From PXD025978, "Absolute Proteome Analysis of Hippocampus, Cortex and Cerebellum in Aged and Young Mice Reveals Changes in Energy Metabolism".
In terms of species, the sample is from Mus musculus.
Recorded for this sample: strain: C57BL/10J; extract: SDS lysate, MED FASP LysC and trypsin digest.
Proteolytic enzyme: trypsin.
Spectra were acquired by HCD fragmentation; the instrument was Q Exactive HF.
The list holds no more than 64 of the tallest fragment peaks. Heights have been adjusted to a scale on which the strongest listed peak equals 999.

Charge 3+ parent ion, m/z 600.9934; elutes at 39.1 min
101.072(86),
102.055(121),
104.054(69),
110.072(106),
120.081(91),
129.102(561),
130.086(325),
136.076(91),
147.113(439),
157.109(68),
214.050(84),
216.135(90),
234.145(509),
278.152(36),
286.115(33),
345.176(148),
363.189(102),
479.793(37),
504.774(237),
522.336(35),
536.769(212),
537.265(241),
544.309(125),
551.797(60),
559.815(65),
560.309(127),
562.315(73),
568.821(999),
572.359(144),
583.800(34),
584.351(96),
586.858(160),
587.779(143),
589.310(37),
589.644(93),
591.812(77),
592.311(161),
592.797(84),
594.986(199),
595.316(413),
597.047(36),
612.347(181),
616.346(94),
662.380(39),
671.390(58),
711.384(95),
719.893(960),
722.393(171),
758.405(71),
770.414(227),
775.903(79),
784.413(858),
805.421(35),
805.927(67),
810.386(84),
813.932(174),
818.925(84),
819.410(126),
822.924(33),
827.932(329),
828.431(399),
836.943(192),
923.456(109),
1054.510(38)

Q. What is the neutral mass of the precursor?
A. 1799.958 Da, obtained as 3 × (m/z − 1.00728).

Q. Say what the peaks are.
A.
101.072: imm Q
102.055: imm E
129.102: y1-H2O
130.086: y1-NH3
147.113: y1
216.135: y2-H2O
234.145: y2
345.176: y3-H2O
363.189: y3
562.315: b9++
584.351: a5
594.986: precursor-H2O+++
595.316: y10++
612.347: b5
662.380: b11++
711.384: b12-NH3++
719.893: b12++
775.903: b13-NH3++
784.413: b13++
813.932: y14-H2O++
818.925: b14-H2O++
819.410: b14-NH3++
822.924: y14++
827.932: b14++
828.431: b14++ 13C

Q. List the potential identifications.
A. RQVVELQNRLSDESK
Match confidence: very strong, 99%